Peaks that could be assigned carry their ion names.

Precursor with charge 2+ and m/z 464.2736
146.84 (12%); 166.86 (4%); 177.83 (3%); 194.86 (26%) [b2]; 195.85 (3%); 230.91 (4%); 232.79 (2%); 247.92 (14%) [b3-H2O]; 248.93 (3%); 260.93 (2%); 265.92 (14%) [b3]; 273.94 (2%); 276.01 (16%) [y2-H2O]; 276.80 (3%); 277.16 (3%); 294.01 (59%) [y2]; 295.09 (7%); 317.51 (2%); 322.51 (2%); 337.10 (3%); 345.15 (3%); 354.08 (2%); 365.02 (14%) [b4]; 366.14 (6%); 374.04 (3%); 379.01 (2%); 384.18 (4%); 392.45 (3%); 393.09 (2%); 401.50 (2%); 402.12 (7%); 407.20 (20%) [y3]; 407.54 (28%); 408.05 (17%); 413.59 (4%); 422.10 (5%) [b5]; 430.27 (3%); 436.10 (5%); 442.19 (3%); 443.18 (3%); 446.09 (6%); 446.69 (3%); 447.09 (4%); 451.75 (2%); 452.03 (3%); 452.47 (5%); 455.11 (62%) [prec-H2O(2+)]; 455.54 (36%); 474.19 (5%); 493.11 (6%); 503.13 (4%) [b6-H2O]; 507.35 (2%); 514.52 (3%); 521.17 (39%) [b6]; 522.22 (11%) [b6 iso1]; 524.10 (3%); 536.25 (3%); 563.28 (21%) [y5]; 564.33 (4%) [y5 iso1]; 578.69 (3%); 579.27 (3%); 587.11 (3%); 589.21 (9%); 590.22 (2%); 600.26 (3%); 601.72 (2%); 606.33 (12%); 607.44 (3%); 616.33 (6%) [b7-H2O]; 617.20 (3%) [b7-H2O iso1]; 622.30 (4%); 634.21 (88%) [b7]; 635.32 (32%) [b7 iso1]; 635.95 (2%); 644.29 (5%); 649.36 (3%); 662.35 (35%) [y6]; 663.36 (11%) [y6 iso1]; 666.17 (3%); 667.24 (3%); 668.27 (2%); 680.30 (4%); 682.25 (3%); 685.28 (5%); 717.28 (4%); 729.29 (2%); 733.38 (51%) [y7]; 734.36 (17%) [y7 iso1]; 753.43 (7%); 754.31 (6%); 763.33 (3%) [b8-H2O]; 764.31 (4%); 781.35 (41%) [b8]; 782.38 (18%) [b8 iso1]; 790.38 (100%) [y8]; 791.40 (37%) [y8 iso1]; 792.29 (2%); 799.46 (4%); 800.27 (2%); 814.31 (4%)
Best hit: HGAVGVIFK - high, 99%
Chemical formula: C44H70N12O10; Theoretical neutral mass: 926.5338 Da; Precursor error: -1.2 ppm; Explained intensity: 69%; Stretches of unproven order: none

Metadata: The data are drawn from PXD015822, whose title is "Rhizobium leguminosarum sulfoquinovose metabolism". The sample derives from Rhizobium cf. leguminosarum. Whole-cell lysates in SDS buffer, acetone precipitation, urea/thiourea resuspension, TCEP reduction, chloroacetamide alkylation, overnight trypsin digestion, C18 StageTip cleanup; label-free DDA on LTQ Orbitrap Elite. Conditions of this sample: material: whole cell lysate; treatment: sulfoquinovose. Proteolysis: trypsin. The fragmentation method was CID, and the measurements were made on LTQ Orbitrap Elite. The fragment scans are low resolution (about ±0.5 m/z).